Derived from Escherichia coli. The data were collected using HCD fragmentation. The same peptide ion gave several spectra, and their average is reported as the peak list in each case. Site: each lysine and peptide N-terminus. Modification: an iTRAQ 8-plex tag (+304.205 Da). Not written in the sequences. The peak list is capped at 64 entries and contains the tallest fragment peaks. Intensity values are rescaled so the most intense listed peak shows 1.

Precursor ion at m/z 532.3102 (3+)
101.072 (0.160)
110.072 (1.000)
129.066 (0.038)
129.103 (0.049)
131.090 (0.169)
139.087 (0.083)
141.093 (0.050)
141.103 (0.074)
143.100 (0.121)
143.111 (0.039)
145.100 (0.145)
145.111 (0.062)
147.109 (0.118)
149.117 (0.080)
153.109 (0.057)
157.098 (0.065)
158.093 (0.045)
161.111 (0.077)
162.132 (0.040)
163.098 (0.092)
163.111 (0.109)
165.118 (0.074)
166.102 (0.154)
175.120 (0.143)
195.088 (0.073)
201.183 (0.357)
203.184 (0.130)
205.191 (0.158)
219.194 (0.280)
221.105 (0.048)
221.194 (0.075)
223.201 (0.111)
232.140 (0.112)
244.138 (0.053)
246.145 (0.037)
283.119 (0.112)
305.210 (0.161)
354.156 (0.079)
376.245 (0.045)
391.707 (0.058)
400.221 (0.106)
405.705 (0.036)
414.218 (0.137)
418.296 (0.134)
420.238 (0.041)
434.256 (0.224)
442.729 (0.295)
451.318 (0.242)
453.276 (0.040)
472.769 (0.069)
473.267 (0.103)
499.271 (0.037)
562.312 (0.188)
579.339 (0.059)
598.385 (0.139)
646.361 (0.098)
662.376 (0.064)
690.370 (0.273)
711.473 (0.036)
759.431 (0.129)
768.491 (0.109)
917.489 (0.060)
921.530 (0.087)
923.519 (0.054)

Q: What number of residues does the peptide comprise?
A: Length: 8 residues.

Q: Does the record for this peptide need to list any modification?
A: The answer is no.

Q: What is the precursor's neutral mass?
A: The m/z less the proton mass (1.00728), all multiplied by 3, is 1593.909 Da.

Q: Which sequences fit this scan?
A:
1. EQQHGLFK | 0.99

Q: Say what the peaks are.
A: 101.072: imm. Q, 110.072: imm. H, 305.210: intact tag, 405.705: b4-NH3++, 414.218: b4++, 434.256: b1+, 442.729: b5++, 451.318: y1+, 453.276: y5++, 499.271: b6++, 562.312: b2+, 598.385: y2+, 662.376: a3+, 690.370: b3+, 711.473: y3+, 768.491: y4+

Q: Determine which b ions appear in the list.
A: b1, b2, b3, b4, b5 and b6.